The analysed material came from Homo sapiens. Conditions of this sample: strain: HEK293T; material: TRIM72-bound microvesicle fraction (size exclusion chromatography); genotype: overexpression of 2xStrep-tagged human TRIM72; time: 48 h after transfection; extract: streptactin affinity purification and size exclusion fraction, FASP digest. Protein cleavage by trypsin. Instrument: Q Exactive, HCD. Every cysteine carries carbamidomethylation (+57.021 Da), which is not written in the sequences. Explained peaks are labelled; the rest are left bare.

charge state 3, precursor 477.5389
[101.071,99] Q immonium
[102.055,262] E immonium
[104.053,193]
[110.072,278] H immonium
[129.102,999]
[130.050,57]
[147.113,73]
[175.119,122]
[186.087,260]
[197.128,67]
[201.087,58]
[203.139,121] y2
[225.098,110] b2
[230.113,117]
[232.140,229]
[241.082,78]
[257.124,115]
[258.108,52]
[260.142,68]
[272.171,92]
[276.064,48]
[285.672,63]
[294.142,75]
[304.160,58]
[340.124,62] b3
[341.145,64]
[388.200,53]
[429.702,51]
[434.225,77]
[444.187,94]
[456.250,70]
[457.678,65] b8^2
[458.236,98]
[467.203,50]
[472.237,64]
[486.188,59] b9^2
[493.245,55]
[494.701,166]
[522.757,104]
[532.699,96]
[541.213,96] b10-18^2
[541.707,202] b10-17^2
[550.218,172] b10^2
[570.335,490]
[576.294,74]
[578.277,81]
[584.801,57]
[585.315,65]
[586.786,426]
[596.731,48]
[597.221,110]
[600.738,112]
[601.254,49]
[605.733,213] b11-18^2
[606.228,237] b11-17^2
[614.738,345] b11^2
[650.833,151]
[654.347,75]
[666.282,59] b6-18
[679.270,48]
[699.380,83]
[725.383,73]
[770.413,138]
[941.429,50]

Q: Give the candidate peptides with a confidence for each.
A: HSDSKEDDGQEIA [99%]

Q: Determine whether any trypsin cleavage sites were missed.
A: missed=1; after K5.

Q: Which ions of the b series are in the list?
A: b2, b3, b8, b9, b10 and b11.